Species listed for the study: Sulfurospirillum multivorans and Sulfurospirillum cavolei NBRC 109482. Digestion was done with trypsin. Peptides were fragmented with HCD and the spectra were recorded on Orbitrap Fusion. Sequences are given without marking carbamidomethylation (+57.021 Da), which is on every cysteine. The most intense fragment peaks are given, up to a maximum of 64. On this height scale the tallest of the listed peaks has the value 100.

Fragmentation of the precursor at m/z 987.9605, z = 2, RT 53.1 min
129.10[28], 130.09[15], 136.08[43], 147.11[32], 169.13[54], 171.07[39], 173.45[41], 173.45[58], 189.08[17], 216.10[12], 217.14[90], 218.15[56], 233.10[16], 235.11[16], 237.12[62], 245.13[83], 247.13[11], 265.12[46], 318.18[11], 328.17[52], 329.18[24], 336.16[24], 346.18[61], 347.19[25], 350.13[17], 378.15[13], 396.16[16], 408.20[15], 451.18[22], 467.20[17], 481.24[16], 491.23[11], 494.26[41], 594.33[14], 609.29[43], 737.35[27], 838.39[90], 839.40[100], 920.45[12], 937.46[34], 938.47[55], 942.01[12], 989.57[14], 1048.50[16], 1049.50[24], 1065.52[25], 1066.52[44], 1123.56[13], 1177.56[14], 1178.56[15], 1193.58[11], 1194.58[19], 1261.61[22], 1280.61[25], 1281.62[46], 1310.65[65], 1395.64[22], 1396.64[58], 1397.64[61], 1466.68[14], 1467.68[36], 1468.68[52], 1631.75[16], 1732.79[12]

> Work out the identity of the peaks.
129.10 y1-H2O+ | 130.09 y1-NH3+ | 136.08 imm(Y) | 147.11 y1+ | 216.10 SQ internal | 217.14 a2+ | 218.15 y2+ | 233.10 MT internal | 235.11 YA internal | 237.12 TY-CO internal | 245.13 b2+ | 265.12 TY internal | 328.17 b3-H2O+ | 329.18 y3-H2O+ | 336.16 TYA internal | 346.18 b3+ | 347.19 y3+ | 350.13 YAD internal | 378.15 MTY-H2O internal | 396.16 MTY internal | 451.18 TYAD internal | 467.20 MTYA internal | 491.23 b4-H2O+ | 494.26 y4+ | 609.29 y5+ | 737.35 y6+ | 838.39 y7+ | 937.46 y8+ | 1048.50 y9-NH3+ | 1065.52 y9+ | 1193.58 y10+ | 1280.61 y11+ | 1395.64 y12+ | 1466.68 y13+

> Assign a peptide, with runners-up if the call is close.
IMTYADSQQVTQDFEAK (confidence 0.99)

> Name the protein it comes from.
Phenylalanine--tRNA ligase beta subunit (pheT, A0AA86DXI8, Sulfurospirillum multivorans), residues 378 to 394.

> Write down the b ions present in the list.
b2 and b3.

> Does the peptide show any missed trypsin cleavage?
Count: 0.